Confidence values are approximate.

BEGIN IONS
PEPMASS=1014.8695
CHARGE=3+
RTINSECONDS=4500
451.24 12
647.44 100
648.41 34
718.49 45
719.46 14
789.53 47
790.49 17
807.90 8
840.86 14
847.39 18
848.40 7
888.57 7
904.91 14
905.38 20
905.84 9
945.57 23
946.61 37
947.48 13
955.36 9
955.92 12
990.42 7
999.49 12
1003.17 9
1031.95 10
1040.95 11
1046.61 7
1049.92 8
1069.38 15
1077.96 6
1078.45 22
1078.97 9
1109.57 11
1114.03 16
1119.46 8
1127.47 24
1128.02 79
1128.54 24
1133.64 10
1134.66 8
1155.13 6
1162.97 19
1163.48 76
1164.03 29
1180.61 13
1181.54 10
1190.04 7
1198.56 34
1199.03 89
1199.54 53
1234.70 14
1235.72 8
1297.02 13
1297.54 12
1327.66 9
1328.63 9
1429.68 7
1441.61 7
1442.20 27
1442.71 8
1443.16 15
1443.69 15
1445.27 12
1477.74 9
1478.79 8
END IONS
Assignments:
m/z 451.24: y1
m/z 647.44: y3
m/z 648.41: y3 isotope
m/z 718.49: y4
m/z 719.46: y4 isotope
m/z 789.53: y5
m/z 790.49: y5 isotope
m/z 807.90: y13++
m/z 840.86: b13++ or y22-H2O+++
m/z 847.39: b6
m/z 848.40: b6 isotope
m/z 888.57: y6
m/z 905.38: b14++
m/z 945.57: y7
m/z 946.61: b7
m/z 947.48: b7 isotope
m/z 955.92: b15++
m/z 1046.61: y8
m/z 1049.92: b17++
m/z 1078.45: b18++
m/z 1109.57: b8
m/z 1128.02: b19++
m/z 1133.64: y9
m/z 1134.66: y9 isotope
m/z 1163.48: b20++
m/z 1180.61: b9
m/z 1181.54: b9 isotope
m/z 1199.03: b21++
m/z 1234.70: y10
m/z 1235.72: y10 isotope
m/z 1297.02: b23++
m/z 1327.66: b10
m/z 1477.74: y12
m/z 1478.79: y12 isotope
Putative peptide: (tmtpro)-AEAGVDVYAFTHNETSTGVAAPVK(tmtpro) - 99%
Mods: a TMTpro tag on the N-terminus and a TMTpro tag on K24
Chemical formula: C123[13C]14H214N30[15N]4O43
Theoretical neutral mass: 3041.5955 Da
Precursor error: -2.9 ppm
Intensity explained: 65%
Bond coverage: 16 of 23
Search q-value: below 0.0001
Protein match: Phosphoserine aminotransferase (serC, A0A291QAX7)
Location: 135-158
Taxon: Streptomyces formicae
Measured neutral mass: 3041.587 Da
Order not fixed by the main ion series: A1-D6, N13-E14, P22-V23

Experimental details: The sample is from Streptomyces formicae. Sample details: material: whole-cell biomass; medium: SFM agar; time: 5 days growth. The proteins underwent trypsin digestion. Spectra were recorded on Orbitrap Eclipse using CID fragmentation. Low-resolution MS/MS; allow 0.5 m/z on fragment masses.